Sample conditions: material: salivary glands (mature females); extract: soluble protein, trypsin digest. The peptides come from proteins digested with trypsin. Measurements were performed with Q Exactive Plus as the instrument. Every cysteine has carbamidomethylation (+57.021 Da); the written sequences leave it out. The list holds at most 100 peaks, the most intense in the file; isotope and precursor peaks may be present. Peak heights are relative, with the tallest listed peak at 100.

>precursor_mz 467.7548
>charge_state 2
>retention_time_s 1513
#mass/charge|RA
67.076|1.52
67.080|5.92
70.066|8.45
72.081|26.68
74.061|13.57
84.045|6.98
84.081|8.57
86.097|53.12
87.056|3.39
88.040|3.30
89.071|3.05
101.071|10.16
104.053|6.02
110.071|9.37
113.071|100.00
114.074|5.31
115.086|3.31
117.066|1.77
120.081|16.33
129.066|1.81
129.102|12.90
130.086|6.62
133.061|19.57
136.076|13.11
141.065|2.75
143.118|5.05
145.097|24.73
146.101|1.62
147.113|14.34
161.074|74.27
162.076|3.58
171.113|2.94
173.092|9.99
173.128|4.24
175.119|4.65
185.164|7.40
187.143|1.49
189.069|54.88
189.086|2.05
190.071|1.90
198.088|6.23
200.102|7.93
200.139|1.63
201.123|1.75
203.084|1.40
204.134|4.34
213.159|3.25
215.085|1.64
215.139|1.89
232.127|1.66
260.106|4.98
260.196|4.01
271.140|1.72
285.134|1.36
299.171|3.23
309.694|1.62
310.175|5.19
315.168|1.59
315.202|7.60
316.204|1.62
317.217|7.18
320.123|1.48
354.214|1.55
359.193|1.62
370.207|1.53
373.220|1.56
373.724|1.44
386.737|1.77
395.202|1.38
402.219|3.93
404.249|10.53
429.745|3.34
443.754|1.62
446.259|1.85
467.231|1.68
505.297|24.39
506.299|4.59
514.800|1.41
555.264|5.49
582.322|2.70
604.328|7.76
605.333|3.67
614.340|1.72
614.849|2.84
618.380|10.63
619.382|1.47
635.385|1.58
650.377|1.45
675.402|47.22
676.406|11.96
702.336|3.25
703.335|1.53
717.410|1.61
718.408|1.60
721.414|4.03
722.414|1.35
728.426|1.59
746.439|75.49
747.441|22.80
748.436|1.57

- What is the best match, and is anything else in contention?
  GMAGLTSGLK, 99%

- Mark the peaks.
  74.061,imm. T
84.081,imm. K-NH3
86.097,imm. L/I
101.071,AG-CO internal
104.053,imm. M
129.066,AG internal
129.102,y1-H2O+
130.086,y1-NH3+
143.118,GL-CO internal
147.113,y1+
161.074,a2+
162.076,a2+ iso1
171.113,GL internal
187.143,LT-CO internal
189.069,b2+
189.086,TS internal
190.071,b2+ iso1
203.084,MA internal
215.139,LT internal
260.106,b3+
260.196,y2+
309.694,y6++
317.217,y3+
359.193,GLTS internal
404.249,y4+
505.297,y5+
506.299,y5+ iso1
618.380,y6+
619.382,y6+ iso1
675.402,y7+
676.406,y7+ iso1
728.426,y8-H2O+
746.439,y8+
747.441,y8+ iso1

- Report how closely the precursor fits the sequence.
  The error is -0.3 ppm, given a calculated m/z of 467.7550.